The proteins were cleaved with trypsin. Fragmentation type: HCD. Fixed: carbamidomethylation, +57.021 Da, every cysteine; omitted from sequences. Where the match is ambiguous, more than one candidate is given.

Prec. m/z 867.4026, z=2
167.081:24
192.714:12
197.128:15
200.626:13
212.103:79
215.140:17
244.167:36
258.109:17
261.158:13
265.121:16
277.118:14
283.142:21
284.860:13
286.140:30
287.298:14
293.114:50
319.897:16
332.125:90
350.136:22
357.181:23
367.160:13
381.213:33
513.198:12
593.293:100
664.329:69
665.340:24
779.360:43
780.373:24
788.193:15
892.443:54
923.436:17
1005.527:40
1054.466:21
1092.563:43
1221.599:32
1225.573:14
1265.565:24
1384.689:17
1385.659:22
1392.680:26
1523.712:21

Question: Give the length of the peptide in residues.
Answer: The peptide has 15 residues.

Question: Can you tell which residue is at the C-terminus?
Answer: Lysine (K)

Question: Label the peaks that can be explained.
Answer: y3 = 381.21, y5 = 593.29, y6 = 664.33, y7 = 779.36, y8 = 892.44, y9 = 1005.53, y10 = 1092.56, y11 = 1221.60, y12 = 1384.69, b3 = 350.14, b4 = 513.20, b3-18 = 332.13, internal YE-28 = 265.12, internal YE = 293.11

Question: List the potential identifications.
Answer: DSFYESIIDAPDFSK
Estimated probability: 99%

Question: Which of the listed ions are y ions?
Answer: y3, y5, y6, y7, y8, y9, y10, y11 and y12.

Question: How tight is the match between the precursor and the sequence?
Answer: The m/z calculates to 867.3989, so the error is +4.3 ppm.

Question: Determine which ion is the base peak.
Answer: That peak, m/z 593.293, is y5: the last 5 residues (PDFSK), charge 1+.